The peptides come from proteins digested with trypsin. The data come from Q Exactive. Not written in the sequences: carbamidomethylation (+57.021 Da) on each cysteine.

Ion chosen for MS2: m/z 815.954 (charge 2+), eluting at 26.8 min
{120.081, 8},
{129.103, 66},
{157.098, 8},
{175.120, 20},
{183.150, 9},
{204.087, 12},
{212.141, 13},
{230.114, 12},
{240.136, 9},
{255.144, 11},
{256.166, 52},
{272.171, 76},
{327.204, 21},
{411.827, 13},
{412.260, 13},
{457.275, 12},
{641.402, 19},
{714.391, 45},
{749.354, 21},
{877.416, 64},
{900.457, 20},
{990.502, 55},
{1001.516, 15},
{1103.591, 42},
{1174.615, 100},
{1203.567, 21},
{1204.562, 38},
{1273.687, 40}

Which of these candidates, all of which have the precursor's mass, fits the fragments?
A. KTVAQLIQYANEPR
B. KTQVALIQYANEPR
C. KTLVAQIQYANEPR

Answer: B
How many b and y ions does each candidate match? 7 for A, 10 for B and 6 for C.

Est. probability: 99%
Annotated peaks:
  175.120 y1
  272.171 y2
  749.354 y6
  877.416 y7
  990.502 y8
  1103.591 y9
  1174.615 y10
  1273.687 y11
  457.275 b4
  641.402 b6
  255.144 y2-NH3
  212.141 b2-H2O
  230.114 TQ internal